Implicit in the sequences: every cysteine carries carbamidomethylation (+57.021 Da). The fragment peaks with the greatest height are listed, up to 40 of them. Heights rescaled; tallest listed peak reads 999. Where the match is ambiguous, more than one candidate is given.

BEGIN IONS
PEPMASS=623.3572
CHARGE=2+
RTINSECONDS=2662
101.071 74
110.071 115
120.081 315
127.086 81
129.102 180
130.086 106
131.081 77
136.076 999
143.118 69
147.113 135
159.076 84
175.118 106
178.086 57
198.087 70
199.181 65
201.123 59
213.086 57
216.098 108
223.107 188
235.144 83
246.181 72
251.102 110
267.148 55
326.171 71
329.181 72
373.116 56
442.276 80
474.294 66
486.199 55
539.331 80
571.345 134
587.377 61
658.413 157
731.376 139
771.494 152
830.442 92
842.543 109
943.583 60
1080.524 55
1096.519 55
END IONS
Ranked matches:
1. ASGSTALAIEVVK, probability 99%
Precursor error: +1.8 ppm; Backbone bonds with an ion: 9 of 12; Protein: Small ribosomal subunit protein mS39 (Ptcd3, Q14C51); Protein positions: 620-632; Order taken from the database: A1-S2, T5-A6, E10-V11
Peak assignments:
147.113 y1
246.181 y2
474.294 y4
587.377 y5
658.413 y6
771.494 y7
943.583 y9
159.076 b2
216.098 b3
129.102 y1-H2O
130.086 y1-NH3
198.087 b3-H2O
131.081 a2

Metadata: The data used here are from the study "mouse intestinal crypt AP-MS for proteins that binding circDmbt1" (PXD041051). In terms of species, the sample is from Mus musculus. This study looks for mouse intestinal crypt proteins that bind the circular RNA circDmbt1. Crypt protein extracts were pulled down with a biotin-labelled circDmbt1 probe or a control probe and analysed by mass spectrometry. Sample conditions: material: intestinal crypt protein extract; treatment: circDmbt1 RNA probe pull-down; extract: biotin RNA probe pull-down eluate. Digested with trypsin. Note that the data were acquired on Q Exactive with HCD fragmentation.